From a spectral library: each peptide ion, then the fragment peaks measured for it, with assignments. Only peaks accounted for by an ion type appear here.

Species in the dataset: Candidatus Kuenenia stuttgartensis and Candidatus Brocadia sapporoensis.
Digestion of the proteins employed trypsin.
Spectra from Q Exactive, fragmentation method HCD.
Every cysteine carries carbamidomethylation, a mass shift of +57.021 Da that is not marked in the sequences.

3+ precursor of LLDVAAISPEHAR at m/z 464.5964
199.181|100 [a2]
696.345|86 [y6]
110.072|66 [immonium H]
609.312|61 [y5]
175.120|60 [y1]
286.141|59 [internal-DVA]
809.428|43 [y7]
305.158|34 [y5^2]
324.193|32 [b3-H2O]
227.177|29 [b2]
357.180|28 [internal-DVAA]
383.217|27 [y3]
102.056|27 [immonium E]
342.204|27 [b3]
ID confidence: confident, 99%

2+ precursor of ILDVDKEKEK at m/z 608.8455
86.097|100 [immonium L/I]
199.181|59 [a2]
129.103|33 [y1-H2O]
990.510|24 [y8]
227.176|20 [b2]
147.114|17 [y1]
84.082|16 [immonium K-NH3]
342.202|15 [b3]
875.479|10 [y7]
552.303|9 [y9^2]
776.414|9 [y6]
495.761|9 [y8^2]
661.388|8 [y5]
244.131|7 [internal-DK]
130.087|7 [y1-NH3]
533.294|7 [y4]
258.147|6 [y2-H2O]
229.120|6 [internal-LD]
1103.585|5 [y9]
ID confidence: confident, 99%

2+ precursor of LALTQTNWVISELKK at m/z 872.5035
129.103|100 [y1-H2O]
185.130|54 [b2]
157.135|28 [a2]
147.113|27 [y1]
1217.691|25 [y10]
130.087|23 [y1-NH3]
604.376|23 [y5]
159.092|18 [immonium W]
717.457|16 [y6]
275.209|13 [y2]
298.214|13 [b3]
816.528|12 [y7]
ID confidence: fairly confident, 90%

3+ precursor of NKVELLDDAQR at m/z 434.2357
604.271|100 [y5]
374.216|88 [y3]
175.120|80 [y1]
489.243|66 [y4]
584.342|42 [b5]
471.258|36 [b4]
243.147|25 [b2]
229.119|21 [internal-VE]
303.179|19 [y2]
286.152|18 [y2-NH3]
102.056|17 [immonium E]
342.212|17 [b3]
226.120|17 [b2-NH3]
158.093|16 [y1-NH3]
101.072|15 [immonium Q]
566.329|14 [b5-H2O]
201.124|13 [internal-VE-CO]
717.355|13 [y6]
ID confidence: confident, 98%

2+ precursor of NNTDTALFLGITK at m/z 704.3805
229.094|100 [b2]
212.067|87 [b2-NH3]
248.162|85 [y2]
418.268|77 [y4]
678.423|57 [y6]
129.103|52 [y1-H2O]
531.353|49 [y5]
791.507|40 [y7]
147.113|38 [y1]
120.081|28 [immonium F]
862.544|27 [y8]
963.591|27 [y9]
1078.618|23 [y10]
130.087|20 [y1-NH3]
216.099|20 [internal-NT]
313.115|19 [b3-NH3]
230.149|19 [y2-H2O]
261.161|18 [internal-LF]
318.182|17 [internal-FLG]
201.099|17 [a2]
215.140|16 [internal-IT]
233.166|15 [internal-LF-CO]
197.129|15 [internal-IT-H2O]
1179.672|15 [y11]
361.247|15 [y3]
330.141|14 [b3]
431.268|14 [internal-LFLG]
401.207|12 [internal-DTAL]
ID confidence: confident, 99%

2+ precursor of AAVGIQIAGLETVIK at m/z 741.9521
129.103|100 [y1-H2O]
299.173|98 [b4]
147.114|54 [y1]
830.502|51 [y8]
242.150|47 [b3]
143.082|40 [b2]
130.087|33 [y1-NH3]
115.087|29 [a2]
943.589|29 [y9]
271.178|29 [a4]
759.466|28 [y7]
460.315|27 [y4]
260.199|26 [y2]
313.188|22 [internal-QIA]
1054.623|22 [y10-NH3]
228.135|21 [internal-AVG]
ID confidence: confident, 99%